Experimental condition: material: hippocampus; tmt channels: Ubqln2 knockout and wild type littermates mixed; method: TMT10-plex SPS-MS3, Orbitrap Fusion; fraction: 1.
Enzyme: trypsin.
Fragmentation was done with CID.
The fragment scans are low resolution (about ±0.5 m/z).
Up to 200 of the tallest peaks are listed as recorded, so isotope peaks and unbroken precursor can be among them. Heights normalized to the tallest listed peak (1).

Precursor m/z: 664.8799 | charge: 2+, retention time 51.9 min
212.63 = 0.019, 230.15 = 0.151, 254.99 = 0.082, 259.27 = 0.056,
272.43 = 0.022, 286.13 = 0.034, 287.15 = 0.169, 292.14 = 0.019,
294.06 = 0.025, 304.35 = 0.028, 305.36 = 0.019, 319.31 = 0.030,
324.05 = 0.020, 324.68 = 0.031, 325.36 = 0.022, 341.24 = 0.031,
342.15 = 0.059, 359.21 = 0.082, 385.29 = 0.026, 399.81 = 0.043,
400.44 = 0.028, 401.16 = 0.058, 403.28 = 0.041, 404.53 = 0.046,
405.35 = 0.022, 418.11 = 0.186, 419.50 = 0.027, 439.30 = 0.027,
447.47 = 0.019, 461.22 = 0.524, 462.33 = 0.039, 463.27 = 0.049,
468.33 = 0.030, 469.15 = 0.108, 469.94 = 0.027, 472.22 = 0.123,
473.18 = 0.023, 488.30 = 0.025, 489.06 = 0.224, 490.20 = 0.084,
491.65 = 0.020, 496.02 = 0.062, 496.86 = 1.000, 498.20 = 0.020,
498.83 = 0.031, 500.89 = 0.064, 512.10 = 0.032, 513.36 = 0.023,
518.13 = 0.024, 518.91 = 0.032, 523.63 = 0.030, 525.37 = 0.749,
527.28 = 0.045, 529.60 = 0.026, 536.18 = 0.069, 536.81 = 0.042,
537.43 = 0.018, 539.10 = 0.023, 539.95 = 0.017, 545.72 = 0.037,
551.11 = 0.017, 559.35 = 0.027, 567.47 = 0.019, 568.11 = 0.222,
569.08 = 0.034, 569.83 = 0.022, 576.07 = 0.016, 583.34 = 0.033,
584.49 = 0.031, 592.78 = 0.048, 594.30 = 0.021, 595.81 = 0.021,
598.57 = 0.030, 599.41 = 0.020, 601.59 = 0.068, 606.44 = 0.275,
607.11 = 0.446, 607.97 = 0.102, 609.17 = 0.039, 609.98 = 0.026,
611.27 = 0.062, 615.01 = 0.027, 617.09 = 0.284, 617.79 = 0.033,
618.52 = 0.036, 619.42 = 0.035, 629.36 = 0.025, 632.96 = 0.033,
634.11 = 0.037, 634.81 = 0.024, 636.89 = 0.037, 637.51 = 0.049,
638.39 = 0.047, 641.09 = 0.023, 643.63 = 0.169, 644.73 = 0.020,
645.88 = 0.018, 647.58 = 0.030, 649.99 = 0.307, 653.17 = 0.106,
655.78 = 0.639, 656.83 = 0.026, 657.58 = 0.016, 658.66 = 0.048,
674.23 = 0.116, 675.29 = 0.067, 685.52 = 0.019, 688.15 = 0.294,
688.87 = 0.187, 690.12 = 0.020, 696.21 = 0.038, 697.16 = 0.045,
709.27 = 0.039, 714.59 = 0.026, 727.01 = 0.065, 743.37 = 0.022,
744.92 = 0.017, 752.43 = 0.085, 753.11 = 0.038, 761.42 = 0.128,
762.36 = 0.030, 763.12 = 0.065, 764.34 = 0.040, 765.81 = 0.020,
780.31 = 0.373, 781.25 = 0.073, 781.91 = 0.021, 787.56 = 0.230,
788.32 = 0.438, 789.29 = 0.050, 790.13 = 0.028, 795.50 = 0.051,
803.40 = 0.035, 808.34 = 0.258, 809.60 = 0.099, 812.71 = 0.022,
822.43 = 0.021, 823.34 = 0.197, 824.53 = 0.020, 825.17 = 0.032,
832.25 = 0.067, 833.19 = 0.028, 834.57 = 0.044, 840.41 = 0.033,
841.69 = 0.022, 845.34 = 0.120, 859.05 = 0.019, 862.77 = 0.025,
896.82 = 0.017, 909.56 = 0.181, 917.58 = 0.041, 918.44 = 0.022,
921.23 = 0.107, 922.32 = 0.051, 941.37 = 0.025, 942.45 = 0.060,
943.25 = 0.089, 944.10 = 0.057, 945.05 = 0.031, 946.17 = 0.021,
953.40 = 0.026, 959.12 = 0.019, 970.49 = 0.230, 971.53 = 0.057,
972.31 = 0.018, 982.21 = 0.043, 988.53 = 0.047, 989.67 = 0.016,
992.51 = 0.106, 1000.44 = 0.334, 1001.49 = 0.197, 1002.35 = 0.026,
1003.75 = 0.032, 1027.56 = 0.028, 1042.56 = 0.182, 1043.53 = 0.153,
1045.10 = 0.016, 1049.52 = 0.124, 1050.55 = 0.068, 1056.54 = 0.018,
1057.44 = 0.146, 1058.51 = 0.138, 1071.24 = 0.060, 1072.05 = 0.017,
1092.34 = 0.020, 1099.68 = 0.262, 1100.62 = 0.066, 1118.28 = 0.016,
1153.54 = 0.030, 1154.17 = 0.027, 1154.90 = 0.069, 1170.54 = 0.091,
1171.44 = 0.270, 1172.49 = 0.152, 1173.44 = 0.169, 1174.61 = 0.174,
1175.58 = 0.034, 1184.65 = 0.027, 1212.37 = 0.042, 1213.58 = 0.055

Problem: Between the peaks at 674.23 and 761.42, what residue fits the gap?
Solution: Observed difference: 87.19. Matching residue: serine (S). Residue mass: 87.03.

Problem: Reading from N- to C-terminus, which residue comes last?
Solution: R (arginine).

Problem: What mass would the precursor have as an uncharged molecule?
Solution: M = (m/z − 1.00728) × 2 = 1327.745 Da.

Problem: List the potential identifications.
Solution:
1) (+229.16)-GPLASPAFSPR (almost certain)

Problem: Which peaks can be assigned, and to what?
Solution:
ion	m/z
y2-NH3	254.99
b1	287.15
y3	359.21
a3	469.15
y4-NH3	489.06
y4-NH3 isotope	490.20
b4	568.11
b4 isotope	569.08
p-H2O^2	655.78
y6	674.23
y6 isotope	675.29
b6	752.43
y7	761.42
y7 isotope	762.36
b7	823.34
b7 isotope	824.53
b8	970.49
b8 isotope	971.53
y10	1042.56
y10 isotope	1043.53
b9	1057.44

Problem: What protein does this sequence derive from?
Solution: SH3 and multiple ankyrin repeat domains protein 3 (Shank3, Q4ACU6, Mus musculus), residues 1155 to 1165.

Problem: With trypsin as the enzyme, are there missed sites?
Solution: Zero.

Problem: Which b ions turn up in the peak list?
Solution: b1, b4, b6, b7, b8 and b9.

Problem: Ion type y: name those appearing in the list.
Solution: y3, y6, y7 and y10.